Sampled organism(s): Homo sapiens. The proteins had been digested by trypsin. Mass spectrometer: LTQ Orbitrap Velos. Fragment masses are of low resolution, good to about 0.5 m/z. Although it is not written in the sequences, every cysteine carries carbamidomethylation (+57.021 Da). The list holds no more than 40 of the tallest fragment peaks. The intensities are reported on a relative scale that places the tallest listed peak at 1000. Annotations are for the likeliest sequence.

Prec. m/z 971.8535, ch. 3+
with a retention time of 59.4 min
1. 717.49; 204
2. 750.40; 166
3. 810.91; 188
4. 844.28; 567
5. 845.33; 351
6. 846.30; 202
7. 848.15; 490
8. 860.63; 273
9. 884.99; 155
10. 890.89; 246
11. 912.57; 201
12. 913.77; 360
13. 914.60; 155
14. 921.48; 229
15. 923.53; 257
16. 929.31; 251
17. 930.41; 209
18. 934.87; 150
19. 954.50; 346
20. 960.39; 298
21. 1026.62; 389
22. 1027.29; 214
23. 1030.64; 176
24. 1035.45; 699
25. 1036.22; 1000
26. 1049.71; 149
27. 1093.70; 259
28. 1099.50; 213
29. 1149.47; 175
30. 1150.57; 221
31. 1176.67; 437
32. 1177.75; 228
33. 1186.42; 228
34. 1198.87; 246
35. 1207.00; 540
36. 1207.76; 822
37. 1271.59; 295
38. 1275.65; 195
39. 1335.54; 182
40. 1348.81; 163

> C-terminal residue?
Lysine, i.e. K.

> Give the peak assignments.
{"y19++": 1035.45, "b8": 844.28, "y22++ or b22++": 1207.00, "y23+++": 848.15, "y11": 1176.67, "b8 isotope": 845.33, "y23++": 1271.59, "b16-H2O++ or b24-H2O+++": 860.63, "y17++": 921.48, "y11 isotope": 1177.75, "b20++": 1099.50, "y7": 717.49, "y9-H2O or y17-H2O++": 912.57, "y12": 1275.65, "b15-H2O++": 810.91, "y14++": 750.40, "b25++": 1348.81, "b19++": 1049.71}

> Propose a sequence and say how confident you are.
{"SGVEKDLDEVLQTHSVFVNVSKGQVAK": 0.99}

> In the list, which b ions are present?
b8, b19, b20 and b25.

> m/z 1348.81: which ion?
Peak m/z 1348.81 -> b25++: the first 25 residues (SGVEKDLDEVLQTHSVFVNVSKGQV), charge 2+.

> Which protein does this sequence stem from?
Ribosome maturation protein SBDS (SBDS, Q9Y3A5), residues 41 to 67.

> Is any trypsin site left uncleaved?
No cut occurred after K5 and K22, so the count is 2.